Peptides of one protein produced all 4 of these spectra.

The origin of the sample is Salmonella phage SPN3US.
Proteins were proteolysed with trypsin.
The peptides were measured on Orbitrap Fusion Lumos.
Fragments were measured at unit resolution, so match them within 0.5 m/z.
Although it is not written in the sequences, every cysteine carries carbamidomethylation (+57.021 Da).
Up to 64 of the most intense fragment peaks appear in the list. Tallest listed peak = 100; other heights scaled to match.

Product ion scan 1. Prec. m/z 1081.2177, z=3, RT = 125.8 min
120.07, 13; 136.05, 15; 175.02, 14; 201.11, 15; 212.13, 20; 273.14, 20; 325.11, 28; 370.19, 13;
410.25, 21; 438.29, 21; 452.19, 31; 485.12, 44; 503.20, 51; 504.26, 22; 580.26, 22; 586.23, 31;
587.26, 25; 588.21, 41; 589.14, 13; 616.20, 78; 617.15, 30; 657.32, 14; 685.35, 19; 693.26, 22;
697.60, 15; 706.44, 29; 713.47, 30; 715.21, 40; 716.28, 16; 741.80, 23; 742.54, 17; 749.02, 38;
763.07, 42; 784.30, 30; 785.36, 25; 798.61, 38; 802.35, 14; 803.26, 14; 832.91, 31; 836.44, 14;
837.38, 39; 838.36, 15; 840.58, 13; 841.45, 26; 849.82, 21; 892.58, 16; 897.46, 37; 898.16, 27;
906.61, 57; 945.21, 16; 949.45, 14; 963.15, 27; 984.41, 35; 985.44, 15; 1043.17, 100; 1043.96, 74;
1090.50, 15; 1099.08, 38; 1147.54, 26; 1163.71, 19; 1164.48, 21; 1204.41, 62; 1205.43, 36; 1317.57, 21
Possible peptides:
1. IPNLLNFHQM[+15.9949]SNVASELIGYFGSLQSAFK, high, 98%
Labelled peaks: 120.07 (imm F), 136.05 (imm Y), 325.11 (b3), 410.25 (a4), 438.29 (b4), 452.19 (y4), 580.26 (y5), 693.26 (y6), 713.47 (b12++), 763.07 (b13++), 798.61 (b14++), 832.91 (b15-H2O++), 837.38 (y8), 838.36 (y8 isotope), 906.61 (b16++), 949.45 (b8), 963.15 (b17++), 984.41 (y9), 985.44 (y9 isotope), 1147.54 (y10), 1204.41 (y11), 1205.43 (y11 isotope), 1317.57 (y12)

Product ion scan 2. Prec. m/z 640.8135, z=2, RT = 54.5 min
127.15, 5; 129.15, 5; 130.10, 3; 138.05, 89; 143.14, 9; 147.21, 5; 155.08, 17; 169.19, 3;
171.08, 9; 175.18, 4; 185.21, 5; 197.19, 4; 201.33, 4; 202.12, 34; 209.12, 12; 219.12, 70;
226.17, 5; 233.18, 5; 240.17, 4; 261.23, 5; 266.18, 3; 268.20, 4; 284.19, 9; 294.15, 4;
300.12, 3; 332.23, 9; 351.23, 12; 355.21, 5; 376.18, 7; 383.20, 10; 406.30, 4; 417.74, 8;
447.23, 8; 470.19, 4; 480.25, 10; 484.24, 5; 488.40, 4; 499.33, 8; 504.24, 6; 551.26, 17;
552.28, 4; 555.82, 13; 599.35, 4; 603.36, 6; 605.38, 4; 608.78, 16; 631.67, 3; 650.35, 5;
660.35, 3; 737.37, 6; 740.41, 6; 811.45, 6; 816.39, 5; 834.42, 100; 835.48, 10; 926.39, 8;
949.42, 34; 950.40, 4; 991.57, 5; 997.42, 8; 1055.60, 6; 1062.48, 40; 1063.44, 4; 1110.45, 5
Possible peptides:
1. AM[+15.9949]IDPSVAEGFK, high, 99%
Labelled peaks: 129.15 (y1-H2O), 147.21 (y1), 219.12 (b2), 294.15 (y2), 332.23 (b3), 351.23 (y3), 417.74 (y8++), 447.23 (b4), 480.25 (y4), 551.26 (y5), 552.28 (y5 isotope), 605.38 (y11++), 650.35 (y6), 737.37 (y7), 816.39 (y8-H2O), 834.42 (y8), 835.48 (y8 isotope), 949.42 (y9), 950.40 (y9 isotope), 1062.48 (y10), 1063.44 (y10 isotope)

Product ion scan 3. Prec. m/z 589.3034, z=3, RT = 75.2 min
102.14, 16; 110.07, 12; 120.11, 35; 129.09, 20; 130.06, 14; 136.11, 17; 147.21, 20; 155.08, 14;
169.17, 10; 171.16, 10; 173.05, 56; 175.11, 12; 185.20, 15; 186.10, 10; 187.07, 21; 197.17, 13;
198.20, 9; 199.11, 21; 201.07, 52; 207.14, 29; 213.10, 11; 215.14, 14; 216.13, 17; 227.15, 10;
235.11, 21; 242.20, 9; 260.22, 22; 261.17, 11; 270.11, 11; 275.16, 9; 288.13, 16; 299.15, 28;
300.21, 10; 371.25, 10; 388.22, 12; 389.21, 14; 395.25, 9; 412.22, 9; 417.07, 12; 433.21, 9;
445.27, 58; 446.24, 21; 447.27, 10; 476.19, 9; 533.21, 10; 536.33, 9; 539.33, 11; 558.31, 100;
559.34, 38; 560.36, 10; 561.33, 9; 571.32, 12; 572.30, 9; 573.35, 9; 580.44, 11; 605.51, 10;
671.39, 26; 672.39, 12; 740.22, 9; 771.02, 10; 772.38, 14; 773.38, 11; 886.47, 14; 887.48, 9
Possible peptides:
1. AESFSQTENTIIGQLK, high, 99%
Labelled peaks: 120.11 (imm F), 129.09 (y1-H2O), 147.21 (y1), 173.05 (a2), 201.07 (b2), 242.20 (y2-H2O), 260.22 (y2), 270.11 (b3-H2O), 288.13 (b3), 371.25 (y3-NH3), 388.22 (y3), 445.27 (y4), 446.24 (y4 isotope), 558.31 (y5), 559.34 (y5 isotope), 671.39 (y6), 672.39 (y6 isotope), 772.38 (y7), 886.47 (y8), 887.48 (y8 isotope)

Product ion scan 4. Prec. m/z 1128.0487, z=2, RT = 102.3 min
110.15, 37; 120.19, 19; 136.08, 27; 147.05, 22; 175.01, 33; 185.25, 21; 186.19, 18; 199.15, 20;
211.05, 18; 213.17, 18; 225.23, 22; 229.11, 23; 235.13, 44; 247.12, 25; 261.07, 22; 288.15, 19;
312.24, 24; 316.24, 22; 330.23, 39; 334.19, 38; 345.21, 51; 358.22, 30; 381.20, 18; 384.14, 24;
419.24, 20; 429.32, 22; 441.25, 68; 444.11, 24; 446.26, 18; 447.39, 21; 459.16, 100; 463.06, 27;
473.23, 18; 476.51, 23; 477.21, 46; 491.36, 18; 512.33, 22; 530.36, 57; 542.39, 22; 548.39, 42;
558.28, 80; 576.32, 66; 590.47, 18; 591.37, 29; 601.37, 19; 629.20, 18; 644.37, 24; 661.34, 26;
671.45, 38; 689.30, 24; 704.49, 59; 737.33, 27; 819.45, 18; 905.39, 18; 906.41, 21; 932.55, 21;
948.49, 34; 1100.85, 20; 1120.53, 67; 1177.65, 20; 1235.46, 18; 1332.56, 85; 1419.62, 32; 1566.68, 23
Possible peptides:
1. ELSM[+15.9949]VLFSPDGDEDLFVGLR, high, 99%
Labelled peaks: 120.19 (imm F), 175.01 (y1), 225.23 (b2-H2O), 288.15 (y2), 312.24 (b3-H2O), 330.23 (b3), 345.21 (y3), 459.16 (b4-H2O), 477.21 (b4), 558.28 (b5-H2O), 576.32 (b5), 591.37 (y5), 661.34 (a6), 689.30 (b6), 704.49 (y6), 819.45 (y7), 905.39 (b8-H2O), 948.49 (y8), 1120.53 (y10), 1235.46 (y11), 1332.56 (y12), 1419.62 (y13), 1566.68 (y14)

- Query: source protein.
  Uncharacterized protein (SPN3US_0047, G5DEE0).

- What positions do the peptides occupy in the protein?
  AESFSQTENTIIGQLK (158-173), IPNLLNFHQMSNVASELIGYFGSLQSAFK (286-314), AMIDPSVAEGFK (315-326), ELSMVLFSPDGDEDLFVGLR (513-532).

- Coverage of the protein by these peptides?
  The coverage comes to 77 of 573 residues, or 13%.